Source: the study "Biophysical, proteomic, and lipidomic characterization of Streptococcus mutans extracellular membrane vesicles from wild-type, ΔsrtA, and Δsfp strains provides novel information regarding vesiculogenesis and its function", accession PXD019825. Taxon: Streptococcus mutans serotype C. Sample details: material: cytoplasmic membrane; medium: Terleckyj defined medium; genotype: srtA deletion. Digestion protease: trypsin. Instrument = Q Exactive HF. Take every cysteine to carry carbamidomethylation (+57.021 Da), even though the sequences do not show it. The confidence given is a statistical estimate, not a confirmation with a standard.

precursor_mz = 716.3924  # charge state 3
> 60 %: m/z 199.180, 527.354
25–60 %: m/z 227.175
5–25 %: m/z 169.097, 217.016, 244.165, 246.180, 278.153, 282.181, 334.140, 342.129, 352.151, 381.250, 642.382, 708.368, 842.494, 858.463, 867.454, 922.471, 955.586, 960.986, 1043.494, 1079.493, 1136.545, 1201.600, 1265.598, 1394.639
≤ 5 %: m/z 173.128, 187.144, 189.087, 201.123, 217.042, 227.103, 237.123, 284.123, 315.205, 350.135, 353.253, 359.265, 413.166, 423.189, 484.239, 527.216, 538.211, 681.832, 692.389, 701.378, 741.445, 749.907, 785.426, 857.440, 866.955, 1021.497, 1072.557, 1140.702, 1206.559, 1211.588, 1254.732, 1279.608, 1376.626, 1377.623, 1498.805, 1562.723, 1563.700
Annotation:
246.180  y(2)
359.265  y(3)
527.354  y(5)
642.382  y(6)
741.445  y(7)
842.494  y(8)
955.586  y(9)
1140.702  y(11)
1254.732  y(12)
692.389  y(13)^2
1498.805  y(14)
749.907  y(14)^2
785.426  y(15)^2
866.955  y(16)^2
960.986  y(18)^2
227.175  b(2)
199.180  a(2)
173.128  internal IS-28
189.087  internal ST
201.123  internal IS
282.181  internal PAI
284.123  internal DPA
334.140  internal STY-18
350.135  internal YAD
352.151  internal STY
381.250  internal PAIV
867.454  y(16)^2 M+1
Candidates, best first:
1. LISTYADENGKLTVDPAIVK (very strong)
PTMs: none | Formula: C96H159N23O32 | Error: +1.5 ppm | Share of listed intensity explained: 63% | Bond coverage: 14 of 19 | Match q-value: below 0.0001 | Precursor neutral mass: 2146.155 Da | Order taken from the database: S3-T4, G10-K11, P16-A17, V19-K20
Probable co-eluting peptide: APEDVDVFM(+15.99)VAPK, 2+, precursor 717.35. Ions: b(2) 169.097, y(2) 244.165, b(4) 413.166, y(6) 708.368, y(8) 922.471, y(11) 1265.598